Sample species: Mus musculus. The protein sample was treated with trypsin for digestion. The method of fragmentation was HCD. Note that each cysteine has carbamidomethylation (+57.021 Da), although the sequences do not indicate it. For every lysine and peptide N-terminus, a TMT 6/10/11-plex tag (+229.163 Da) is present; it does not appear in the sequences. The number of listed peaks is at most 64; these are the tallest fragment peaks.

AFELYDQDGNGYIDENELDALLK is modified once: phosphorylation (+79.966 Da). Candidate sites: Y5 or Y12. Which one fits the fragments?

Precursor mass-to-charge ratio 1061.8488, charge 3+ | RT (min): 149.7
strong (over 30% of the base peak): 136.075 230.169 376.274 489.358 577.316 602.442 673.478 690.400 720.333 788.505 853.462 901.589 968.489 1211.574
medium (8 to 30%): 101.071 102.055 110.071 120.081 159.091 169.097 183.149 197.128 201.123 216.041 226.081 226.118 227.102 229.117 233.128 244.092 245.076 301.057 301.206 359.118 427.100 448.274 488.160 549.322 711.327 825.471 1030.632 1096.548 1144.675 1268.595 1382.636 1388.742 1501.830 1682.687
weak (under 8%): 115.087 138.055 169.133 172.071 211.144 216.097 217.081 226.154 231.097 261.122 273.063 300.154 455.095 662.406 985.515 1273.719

Y12 fits b5+ at 853.462, b6+ at 968.489 and b8+ at 1211.574; the alternative, Y5, fails to. Y12 bears the modification, and the peptide is AFELYDQDGNGY[+79.9663]IDENELDALLK.

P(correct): 90%
Peaks accounted for: 376.274 y1+ | 489.358 y2+ | 602.442 y3+ | 673.478 y4+ | 788.505 y5+ | 901.589 y6+ | 1030.632 y7+ | 1144.675 y8+ | 1273.719 y9+ | 1388.742 y10+ | 1501.830 y11+ | 301.206 b1+ | 448.274 b2+ | 577.316 b3+ | 690.400 b4+ | 853.462 b5+ | 968.489 b6+ | 1096.548 b7+ | 1211.574 b8+ | 1268.595 b9+ | 1382.636 b10+ | 1682.687 b12+ | 549.322 a3+ | 662.406 a4+ | 825.471 a5+ | 172.071 int(GN) | 201.123 int(ID-CO) | 216.097 int(DQ-CO) | 217.081 int(DE-CO) | 229.117 int(ID) | 244.092 int(DQ) | 245.076 int(DE) | 273.063 int(GY[+79.9663]-CO) | 300.154 int(LDA) | 301.057 int(GY[+79.9663]) | 359.118 int(DQD) | 488.160 int(DENE) | 101.071 immonium Q | 102.055 immonium E | 120.081 immonium F | 136.075 immonium Y | 216.041 immonium Y(ph) | 230.169 intact tag